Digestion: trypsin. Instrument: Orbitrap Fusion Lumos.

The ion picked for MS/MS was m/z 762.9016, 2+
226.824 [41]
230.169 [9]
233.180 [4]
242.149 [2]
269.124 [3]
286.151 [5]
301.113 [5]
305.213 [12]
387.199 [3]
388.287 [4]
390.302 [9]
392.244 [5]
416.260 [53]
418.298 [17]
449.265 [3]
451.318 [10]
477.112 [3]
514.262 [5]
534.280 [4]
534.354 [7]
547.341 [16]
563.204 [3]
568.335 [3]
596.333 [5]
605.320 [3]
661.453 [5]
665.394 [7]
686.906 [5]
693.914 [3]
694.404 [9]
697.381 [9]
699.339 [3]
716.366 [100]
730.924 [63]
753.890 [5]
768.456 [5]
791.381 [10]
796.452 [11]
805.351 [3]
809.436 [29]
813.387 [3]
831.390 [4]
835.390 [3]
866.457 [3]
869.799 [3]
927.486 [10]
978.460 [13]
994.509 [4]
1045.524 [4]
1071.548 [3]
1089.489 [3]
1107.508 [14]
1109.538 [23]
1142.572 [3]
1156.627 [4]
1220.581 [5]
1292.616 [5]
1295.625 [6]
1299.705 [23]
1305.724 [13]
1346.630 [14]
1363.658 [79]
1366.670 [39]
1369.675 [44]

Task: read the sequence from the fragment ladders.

Given a precursor m/z of 762.9016 and a charge of 2+, the neutral mass equals 1523.789 Da.

The y series goes from the C-terminus, and its starting value is water plus a proton (19.018):
y? 416.260: +397.242 = an unresolved gap
y? 716.366: +300.106 = a gap that could be H + Y, or N + W
y? 831.390: +115.024 = maybe D
y? 978.460: +147.070 = F
y? 1107.508: +129.048 = E
MH+ - last y ion: 417.29 = L/I with the terminal +304.21

From a start of one proton (1.007), the b ions read from the N-terminal end:
b1 418.298: +417.291 = L/I with the terminal +304.21
b2 547.341: +129.043 = E
b3 694.404: +147.063 = F
b4 809.436: +115.032 = maybe D
b5 866.457: +57.021 = G
b6 994.509: +128.052 = Q
b7 1109.538: +115.029 = D
From the last b ion to the whole peptide (MH+ - H2O): 397.25 = an unresolved gap

Sequence with mass gaps: [TMTpro]-LEF(115.032 Da)GQD(397.242 Da). L stands for leucine or isoleucine, which have the same mass.

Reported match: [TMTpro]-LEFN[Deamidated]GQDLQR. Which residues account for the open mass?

The gap of 115.032 is N[Deamidated], calculated 115.027.
The gap of 397.242 is LQR, calculated 397.244.
The peptide's calculated mass is 1523.790 Da.

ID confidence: 0.99
Marked peaks: 286.151: y_2-NH3 | 301.113: int N[Deamidated]GQ | 305.213: intact tag | 390.302: a_1 | 416.260: y_3 | 418.298: b_1 | 514.262: y_4-NH3 | 547.341: b_2 | 694.404: b_3 | 699.339: y_6-NH3 | 716.366: y_6 | 753.890: parent-H2O++ | 809.436: b_4 | 813.387: y_7-H2O | 831.390: y_7 | 866.457: b_5 | 978.460: y_8 | 994.509: b_6 | 1089.489: y_9-H2O | 1107.508: y_9 | 1109.538: b_7